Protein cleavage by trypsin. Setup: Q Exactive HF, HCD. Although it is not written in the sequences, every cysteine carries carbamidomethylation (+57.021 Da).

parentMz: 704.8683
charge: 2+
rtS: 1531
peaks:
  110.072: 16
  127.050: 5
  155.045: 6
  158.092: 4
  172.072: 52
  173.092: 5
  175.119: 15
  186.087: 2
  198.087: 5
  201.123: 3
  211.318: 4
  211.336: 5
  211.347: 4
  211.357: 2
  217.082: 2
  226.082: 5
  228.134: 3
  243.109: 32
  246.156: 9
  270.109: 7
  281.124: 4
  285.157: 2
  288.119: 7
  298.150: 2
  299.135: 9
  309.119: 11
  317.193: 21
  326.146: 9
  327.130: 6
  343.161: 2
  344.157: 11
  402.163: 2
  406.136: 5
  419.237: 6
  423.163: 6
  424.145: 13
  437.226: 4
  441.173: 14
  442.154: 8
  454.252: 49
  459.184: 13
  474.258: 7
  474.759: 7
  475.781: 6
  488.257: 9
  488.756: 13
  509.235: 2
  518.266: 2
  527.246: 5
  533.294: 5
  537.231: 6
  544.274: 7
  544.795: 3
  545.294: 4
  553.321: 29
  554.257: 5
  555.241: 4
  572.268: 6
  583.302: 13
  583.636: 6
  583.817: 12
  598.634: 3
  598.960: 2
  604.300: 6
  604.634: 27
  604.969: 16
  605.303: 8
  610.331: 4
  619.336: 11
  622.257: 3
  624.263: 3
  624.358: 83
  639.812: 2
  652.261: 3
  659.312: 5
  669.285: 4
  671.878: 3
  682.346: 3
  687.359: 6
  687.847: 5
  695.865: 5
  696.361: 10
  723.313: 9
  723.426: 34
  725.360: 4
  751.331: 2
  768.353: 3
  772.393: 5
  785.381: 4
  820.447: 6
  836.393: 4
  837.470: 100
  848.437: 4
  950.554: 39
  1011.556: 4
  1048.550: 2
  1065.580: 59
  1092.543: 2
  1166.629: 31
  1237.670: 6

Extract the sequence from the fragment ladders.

The precursor sits at m/z 704.8683 with charge 2+, so the neutral mass is 1407.722 Da.

y series (read from the C-terminus; start 19.018, water plus a proton):
y1 175.119: +156.101 = R
y2 246.156: +71.037 = A
y3 317.193: +71.037 = A
y4 454.252: +137.059 = H
y5 553.321: +99.069 = V
y6 624.358: +71.037 = A
y7 723.426: +99.068 = V
y8 837.470: +114.044 = N
y9 950.554: +113.084 = L/I
y10 1065.580: +115.026 = D
y11 1166.629: +101.049 = T
y12 1237.670: +71.041 = A
Spacing between the final y ion and MH+: 171.06 = a mass that would fit G + N

b-ion ladder, read starting at the N-terminus, from a single proton (1.007):
b2 172.072: +171.065 = a mass that would fit G + N
b3 243.109: +71.037 = A
b4 344.157: +101.048 = T
b5 459.184: +115.027 = D
b6 572.268: +113.084 = L/I
b8 785.381: +213.113 = a mass that would fit G + R, or N + V
b ion 1092.543: +307.162 = a gap (residues unknown)
Taking water and the last b ion from MH+ leaves 298.18 = a gap (residues unknown)

From these steps alone: [171.065]ATDLNVAVHAAR. Read L as L or I.

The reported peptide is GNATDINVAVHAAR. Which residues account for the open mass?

GN weighs 171.064, for the gap of 171.065.
The peptide's calculated mass is 1407.722 Da.

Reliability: 99%
Matched peaks: immonium H 110.072, b2-NH3 155.045, y1-NH3 158.092, b2 172.072, int. AT 173.092, y1 175.119, int. NA 186.087, int. TD 217.082, b3-NH3 226.082, int. IN 228.134, b3 243.109, y2 246.156, int. ATD-H2O 270.109, int. NVA 285.157, int. ATD 288.119, y3 317.193, b4-H2O 326.146, b4-NH3 327.130, int. DIN 343.161, b4 344.157, int. NATD 402.163, y8++ 419.237, y4-NH3 437.226, b5-H2O 441.173, b5-NH3 442.154, y4 454.252, b5 459.184, y9++ 475.781, y10++ 533.294, a6 544.274, y5 553.321, b6-H2O 554.257, b6-NH3 555.241, b6 572.268, y11++ 583.817, y12-H2O++ 610.331, y12++ 619.336, y6 624.358, b7-NH3 669.285, precursor-H2O++ 695.865, precursor-NH3++ 696.361, y7 723.426, b8-NH3 768.353, b8 785.381, y8-NH3 820.447, y8 837.470, y9 950.554, y10-NH3 1048.550, y10 1065.580, b11 1092.543, y11 1166.629, y12 1237.670